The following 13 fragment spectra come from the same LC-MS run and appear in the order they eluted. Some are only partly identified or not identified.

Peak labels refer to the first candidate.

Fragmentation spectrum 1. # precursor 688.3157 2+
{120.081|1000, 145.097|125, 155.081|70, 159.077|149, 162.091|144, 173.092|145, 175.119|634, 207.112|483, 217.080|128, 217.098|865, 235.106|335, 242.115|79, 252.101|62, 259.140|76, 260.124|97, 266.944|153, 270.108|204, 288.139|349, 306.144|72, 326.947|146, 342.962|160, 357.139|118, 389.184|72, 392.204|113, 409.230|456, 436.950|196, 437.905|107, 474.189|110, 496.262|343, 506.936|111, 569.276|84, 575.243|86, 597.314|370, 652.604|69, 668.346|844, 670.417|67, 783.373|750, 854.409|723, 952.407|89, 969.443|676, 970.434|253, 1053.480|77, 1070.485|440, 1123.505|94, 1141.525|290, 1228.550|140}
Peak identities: 120.081 = F immonium, 217.098 = b2-H2O, 668.346 = y6, 783.373 = y7, 854.409 = y8, 969.443 = y9, 175.119 = y1, 207.112 = a2, 409.230 = y3, 1070.485 = y10, 597.314 = y5, 496.262 = y4, 235.106 = b2, 1141.525 = y11, 159.077 = internal-SA, 173.092 = internal-AT, 1228.550 = y12, 217.080 = internal-TD, 145.097 = internal-AT-CO, 392.204 = y3-NH3, 260.124 = internal-SAT, 1123.505 = y11-H2O, 952.407 = y9-NH3, 575.243 = b6-H2O, 242.115 = internal-SAT-H2O, 389.184 = b4-H2O, 306.144 = b3, 155.081 = internal-AT-H2O
Putative IDs:
* FSATDADATSPHR 99%
Formula: C57H86N18O22
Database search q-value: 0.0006
Taxon: Salpingoeca rosetta

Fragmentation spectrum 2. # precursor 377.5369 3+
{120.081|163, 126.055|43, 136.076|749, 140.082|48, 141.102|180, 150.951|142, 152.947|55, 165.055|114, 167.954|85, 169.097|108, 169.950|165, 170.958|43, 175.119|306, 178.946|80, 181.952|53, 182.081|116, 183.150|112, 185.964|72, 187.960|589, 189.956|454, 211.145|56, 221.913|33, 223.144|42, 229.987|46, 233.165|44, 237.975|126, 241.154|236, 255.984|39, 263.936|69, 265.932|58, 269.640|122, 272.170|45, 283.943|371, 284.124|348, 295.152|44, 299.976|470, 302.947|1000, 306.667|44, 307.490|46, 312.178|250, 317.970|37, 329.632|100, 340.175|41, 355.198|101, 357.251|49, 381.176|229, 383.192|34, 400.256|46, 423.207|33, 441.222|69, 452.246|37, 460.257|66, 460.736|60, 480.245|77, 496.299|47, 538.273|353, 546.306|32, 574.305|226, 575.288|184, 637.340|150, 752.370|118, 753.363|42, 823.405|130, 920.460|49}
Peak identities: 538.273 = y4, 175.119 = y1, 312.178 = y2, 637.340 = y5, 823.405 = y7, 269.640 = y4++, 752.370 = y6, 183.150 = a2, 441.222 = y3, 460.736 = y8++, 211.145 = b2, 920.460 = y8, 307.490 = y8+++, 295.152 = y2-NH3, 423.207 = y3-H2O
Putative IDs:
* IPPADVPEHR 99%
Formula: C50H79N15O15
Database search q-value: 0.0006
Taxon: Salpingoeca rosetta

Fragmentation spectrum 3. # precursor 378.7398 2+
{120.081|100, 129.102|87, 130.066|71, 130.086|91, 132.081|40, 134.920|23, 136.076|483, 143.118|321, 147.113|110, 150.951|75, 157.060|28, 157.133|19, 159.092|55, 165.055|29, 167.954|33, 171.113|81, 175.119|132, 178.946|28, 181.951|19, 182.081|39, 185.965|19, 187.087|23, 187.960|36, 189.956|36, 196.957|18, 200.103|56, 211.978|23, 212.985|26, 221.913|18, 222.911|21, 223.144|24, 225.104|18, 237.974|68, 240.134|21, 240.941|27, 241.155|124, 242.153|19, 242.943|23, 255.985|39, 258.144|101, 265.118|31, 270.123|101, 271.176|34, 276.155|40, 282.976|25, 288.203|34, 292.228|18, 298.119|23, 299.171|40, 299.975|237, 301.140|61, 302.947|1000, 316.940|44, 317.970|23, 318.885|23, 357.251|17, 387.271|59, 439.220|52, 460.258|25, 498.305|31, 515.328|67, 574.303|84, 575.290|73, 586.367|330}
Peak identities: 586.367 = y5, 143.118 = a2, 175.119 = y1, 171.113 = b2, 515.328 = y4, 387.271 = y3, 299.171 = internal-VAQ, 288.203 = y2, 271.176 = y2-NH3, 498.305 = y4-NH3, 242.153 = b3
Putative IDs:
* AVAQVLR 75%
* none of these 25%

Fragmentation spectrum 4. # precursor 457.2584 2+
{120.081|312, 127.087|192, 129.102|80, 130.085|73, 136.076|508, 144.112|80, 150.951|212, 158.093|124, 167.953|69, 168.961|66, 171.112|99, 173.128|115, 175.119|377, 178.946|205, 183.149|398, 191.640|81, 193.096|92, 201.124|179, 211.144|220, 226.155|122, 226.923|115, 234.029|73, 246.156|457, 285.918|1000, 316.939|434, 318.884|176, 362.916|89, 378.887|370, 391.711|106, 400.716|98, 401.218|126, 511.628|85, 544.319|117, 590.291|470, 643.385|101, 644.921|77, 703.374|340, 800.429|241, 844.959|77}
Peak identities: 590.291 = y5, 246.156 = y2, 183.149 = a2, 175.119 = y1, 703.374 = y6, 800.429 = y7, 211.144 = b2, 158.093 = y1-NH3, 391.711 = y7-H2O++, 400.716 = y7++
Putative IDs:
* IPLTQDAR 85%
* none of these 15%
Formula: C39H68N12O13
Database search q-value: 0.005
Taxon: Salpingoeca rosetta

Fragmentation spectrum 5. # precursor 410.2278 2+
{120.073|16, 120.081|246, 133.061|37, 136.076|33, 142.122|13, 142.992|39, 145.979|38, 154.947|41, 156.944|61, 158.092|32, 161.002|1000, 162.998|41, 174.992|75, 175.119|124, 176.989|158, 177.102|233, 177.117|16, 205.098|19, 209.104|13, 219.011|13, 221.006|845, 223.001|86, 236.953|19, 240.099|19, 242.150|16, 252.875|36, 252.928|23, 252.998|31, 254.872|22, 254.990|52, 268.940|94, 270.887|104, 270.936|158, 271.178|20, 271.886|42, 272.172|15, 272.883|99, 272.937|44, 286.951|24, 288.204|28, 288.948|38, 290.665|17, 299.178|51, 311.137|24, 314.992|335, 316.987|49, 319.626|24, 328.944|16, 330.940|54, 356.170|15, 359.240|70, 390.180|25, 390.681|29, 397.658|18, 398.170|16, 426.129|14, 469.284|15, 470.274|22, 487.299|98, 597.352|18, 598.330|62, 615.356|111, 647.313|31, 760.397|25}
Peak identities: 120.081 = F immonium, 177.102 = a2, 175.119 = y1, 615.356 = y5, 487.299 = y4, 359.240 = y3, 598.330 = y5-NH3, 158.092 = y1-NH3, 288.204 = y2, 470.274 = y4-NH3, 271.178 = y2-NH3, 205.098 = b2
Putative IDs:
* GFQQALR 90%
Formula: C36H58N12O10
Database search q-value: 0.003
Taxon: Salpingoeca rosetta

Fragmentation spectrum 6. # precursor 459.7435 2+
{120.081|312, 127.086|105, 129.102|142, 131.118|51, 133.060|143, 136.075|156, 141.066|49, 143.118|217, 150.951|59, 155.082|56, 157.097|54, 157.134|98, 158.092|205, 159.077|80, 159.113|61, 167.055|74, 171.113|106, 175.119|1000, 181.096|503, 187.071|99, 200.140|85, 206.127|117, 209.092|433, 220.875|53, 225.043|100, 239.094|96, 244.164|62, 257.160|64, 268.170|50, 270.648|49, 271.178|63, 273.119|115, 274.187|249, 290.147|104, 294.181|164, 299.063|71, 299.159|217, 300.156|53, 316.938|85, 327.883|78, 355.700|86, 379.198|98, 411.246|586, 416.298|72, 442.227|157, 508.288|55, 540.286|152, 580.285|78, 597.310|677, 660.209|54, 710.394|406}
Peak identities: 175.119 = y1, 597.310 = y5, 411.246 = y3, 181.096 = a2, 209.092 = b2, 710.394 = y6, 274.187 = y2, 299.159 = y5++, 143.118 = internal-LG-CO, 158.092 = y1-NH3, 294.181 = a3, 540.286 = y4, 171.113 = internal-LG, 187.071 = internal-GE, 379.198 = b4, 355.700 = y6++, 159.077 = internal-GE-CO, 580.285 = y5-NH3, 257.160 = y2-NH3, 300.156 = internal-LGE, 270.648 = y4++
Putative IDs:
* [-17.0265]-QPLGEHVR 99%
Formula: C40H63N13O12
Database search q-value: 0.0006
Taxon: Salpingoeca rosetta

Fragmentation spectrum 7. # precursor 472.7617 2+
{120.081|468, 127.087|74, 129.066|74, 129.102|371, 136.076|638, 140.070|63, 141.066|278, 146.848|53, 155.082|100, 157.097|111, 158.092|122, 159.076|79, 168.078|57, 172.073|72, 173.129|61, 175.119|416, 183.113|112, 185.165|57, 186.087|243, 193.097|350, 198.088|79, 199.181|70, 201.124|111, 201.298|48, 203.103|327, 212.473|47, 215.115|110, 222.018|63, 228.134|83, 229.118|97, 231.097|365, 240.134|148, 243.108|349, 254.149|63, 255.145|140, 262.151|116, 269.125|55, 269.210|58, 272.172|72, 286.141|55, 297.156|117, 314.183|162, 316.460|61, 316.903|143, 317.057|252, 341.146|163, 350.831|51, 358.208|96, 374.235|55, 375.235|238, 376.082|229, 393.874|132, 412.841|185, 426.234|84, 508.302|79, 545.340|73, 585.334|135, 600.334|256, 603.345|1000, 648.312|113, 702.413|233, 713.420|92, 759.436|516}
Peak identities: 603.345 = y5, 759.436 = y7, 175.119 = y1, 243.108 = b4, 186.087 = b3, 375.235 = y3, 702.413 = y6, 585.334 = y5-H2O, 158.092 = a3, 262.151 = y2, 215.115 = a4, 358.208 = y3-NH3, 228.134 = internal-AGV, 168.078 = b3-H2O, 286.141 = internal-GVE
Putative IDs:
* GGAGVEVLSR 95%
Formula: C39H69N13O14
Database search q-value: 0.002
Taxon: Salpingoeca rosetta

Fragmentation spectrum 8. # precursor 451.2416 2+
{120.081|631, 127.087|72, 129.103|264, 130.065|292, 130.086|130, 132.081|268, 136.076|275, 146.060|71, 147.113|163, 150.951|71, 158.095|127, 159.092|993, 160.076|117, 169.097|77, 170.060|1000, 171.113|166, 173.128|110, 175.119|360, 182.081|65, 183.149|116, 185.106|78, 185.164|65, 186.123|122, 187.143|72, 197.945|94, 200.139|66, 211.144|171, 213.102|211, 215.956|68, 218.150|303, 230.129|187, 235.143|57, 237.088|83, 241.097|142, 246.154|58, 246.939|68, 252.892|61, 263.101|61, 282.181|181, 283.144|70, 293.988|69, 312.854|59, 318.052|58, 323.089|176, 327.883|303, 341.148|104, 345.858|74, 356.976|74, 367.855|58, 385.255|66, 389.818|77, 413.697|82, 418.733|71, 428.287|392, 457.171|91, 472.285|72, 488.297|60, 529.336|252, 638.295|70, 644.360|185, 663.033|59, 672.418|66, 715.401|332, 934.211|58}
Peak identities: 159.092 = W immonium, 428.287 = y4, 715.401 = y7, 218.150 = y2, 129.103 = y1-H2O, 529.336 = y5, 230.129 = a2, 644.360 = y6, 282.181 = internal-PLA, 147.113 = y1, 130.086 = y1-NH3, 200.139 = y2-H2O
Putative IDs:
* WADTPLAK 98%
Formula: C42H64N10O12
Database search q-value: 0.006
Taxon: Salpingoeca rosetta

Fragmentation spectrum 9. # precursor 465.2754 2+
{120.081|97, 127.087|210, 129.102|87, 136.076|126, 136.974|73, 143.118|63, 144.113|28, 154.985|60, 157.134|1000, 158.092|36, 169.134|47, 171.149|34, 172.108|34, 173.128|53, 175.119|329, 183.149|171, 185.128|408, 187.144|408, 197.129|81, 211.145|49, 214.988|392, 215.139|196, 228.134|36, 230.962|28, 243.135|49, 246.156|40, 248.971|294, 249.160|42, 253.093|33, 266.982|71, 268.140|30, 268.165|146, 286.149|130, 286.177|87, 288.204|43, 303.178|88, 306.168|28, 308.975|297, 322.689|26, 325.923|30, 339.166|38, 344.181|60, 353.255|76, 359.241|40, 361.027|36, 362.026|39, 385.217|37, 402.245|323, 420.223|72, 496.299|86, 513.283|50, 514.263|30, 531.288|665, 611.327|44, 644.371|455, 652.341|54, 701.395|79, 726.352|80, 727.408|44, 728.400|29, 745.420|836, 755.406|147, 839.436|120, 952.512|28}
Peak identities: 157.134 = a2, 745.420 = y6, 531.288 = y4, 644.371 = y5, 185.128 = b2, 187.144 = internal-LT-CO, 175.119 = y1, 402.245 = y3, 215.139 = internal-LT, 268.165 = b3-H2O, 286.149 = y2-NH3, 303.178 = y2, 286.177 = b3, 197.129 = internal-LT-H2O, 344.181 = internal-TLE, 513.283 = y4-H2O, 243.135 = internal-LE, 727.408 = y6-H2O, 385.217 = y3-NH3, 158.092 = y1-NH3, 228.134 = internal-VQ, 514.263 = y4-NH3, 728.400 = y6-NH3, 322.689 = y5++
Putative IDs:
* ALTLEVQR 98%
Formula: C40H72N12O13
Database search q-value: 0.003
Taxon: Salpingoeca rosetta

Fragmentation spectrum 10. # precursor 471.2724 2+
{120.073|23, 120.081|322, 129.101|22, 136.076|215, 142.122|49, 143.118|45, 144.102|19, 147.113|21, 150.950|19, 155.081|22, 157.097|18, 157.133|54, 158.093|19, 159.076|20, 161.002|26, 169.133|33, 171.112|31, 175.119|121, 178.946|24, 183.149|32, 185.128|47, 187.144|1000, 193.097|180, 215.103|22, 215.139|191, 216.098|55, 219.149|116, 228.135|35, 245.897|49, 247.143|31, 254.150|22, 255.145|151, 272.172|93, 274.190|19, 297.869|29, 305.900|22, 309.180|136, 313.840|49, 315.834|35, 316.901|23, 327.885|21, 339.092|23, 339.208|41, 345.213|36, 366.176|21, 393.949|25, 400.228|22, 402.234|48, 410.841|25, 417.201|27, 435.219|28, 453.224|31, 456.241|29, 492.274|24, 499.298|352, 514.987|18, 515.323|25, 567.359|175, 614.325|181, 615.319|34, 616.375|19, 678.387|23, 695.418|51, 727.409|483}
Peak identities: 187.144 = a2, 727.409 = y6, 499.298 = y4, 215.139 = b2, 614.325 = y5, 255.145 = y2-NH3, 175.119 = y1, 272.172 = y2, 228.135 = internal-VQ, 456.241 = internal-LDVQ, 400.228 = y3, 215.103 = internal-DV, 158.093 = y1-NH3
Putative IDs:
* TILDVQPR 85%
* none of these 15%
Formula: C41H72N12O13
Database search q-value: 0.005
Taxon: Salpingoeca rosetta

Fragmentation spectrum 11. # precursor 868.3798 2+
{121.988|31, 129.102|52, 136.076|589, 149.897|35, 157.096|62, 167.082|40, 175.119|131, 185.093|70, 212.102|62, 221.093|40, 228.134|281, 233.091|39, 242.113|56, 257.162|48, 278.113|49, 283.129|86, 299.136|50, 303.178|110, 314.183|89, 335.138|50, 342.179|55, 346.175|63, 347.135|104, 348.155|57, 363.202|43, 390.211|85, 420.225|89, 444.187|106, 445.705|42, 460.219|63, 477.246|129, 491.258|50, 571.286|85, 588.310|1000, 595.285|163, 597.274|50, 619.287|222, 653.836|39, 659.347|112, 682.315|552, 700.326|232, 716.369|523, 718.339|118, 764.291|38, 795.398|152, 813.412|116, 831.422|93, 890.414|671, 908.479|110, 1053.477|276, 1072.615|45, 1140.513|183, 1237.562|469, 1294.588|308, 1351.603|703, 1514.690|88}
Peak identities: no ion series assigned
Putative IDs: no confident match

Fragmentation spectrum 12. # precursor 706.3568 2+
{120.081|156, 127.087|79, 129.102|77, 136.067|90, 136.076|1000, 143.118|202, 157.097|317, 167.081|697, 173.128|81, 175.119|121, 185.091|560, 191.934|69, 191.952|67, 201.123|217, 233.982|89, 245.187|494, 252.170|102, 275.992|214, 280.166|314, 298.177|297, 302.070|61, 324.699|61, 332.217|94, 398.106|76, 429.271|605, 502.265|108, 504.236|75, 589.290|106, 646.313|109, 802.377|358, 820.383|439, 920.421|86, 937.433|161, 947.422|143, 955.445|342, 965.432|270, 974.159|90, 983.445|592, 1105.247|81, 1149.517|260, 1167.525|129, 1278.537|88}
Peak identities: no ion series assigned
Putative IDs: no peptide assigned

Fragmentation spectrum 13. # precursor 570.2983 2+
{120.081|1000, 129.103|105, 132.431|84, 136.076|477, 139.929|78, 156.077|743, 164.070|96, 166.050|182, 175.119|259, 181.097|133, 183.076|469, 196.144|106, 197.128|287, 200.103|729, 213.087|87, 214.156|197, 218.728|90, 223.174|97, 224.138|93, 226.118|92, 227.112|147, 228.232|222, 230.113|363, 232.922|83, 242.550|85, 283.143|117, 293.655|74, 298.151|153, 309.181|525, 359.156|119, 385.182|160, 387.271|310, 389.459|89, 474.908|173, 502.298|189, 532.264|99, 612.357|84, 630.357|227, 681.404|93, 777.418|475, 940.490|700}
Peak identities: 120.081 = F immonium, 200.103 = b2, 940.490 = y7, 136.076 = Y immonium, 777.418 = y6, 183.076 = b2-NH3, 387.271 = y3, 175.119 = y1, 630.357 = y5, 502.298 = y4
Putative IDs:
* AQYFQDVLR 95%
Formula: C52H78N14O15
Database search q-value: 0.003
Taxon: Salpingoeca rosetta

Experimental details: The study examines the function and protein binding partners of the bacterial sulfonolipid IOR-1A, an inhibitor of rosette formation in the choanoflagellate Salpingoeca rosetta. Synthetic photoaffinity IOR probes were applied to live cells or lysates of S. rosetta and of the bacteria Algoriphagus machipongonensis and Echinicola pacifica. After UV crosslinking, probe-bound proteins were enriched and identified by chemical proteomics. Protein cleavage by trypsin.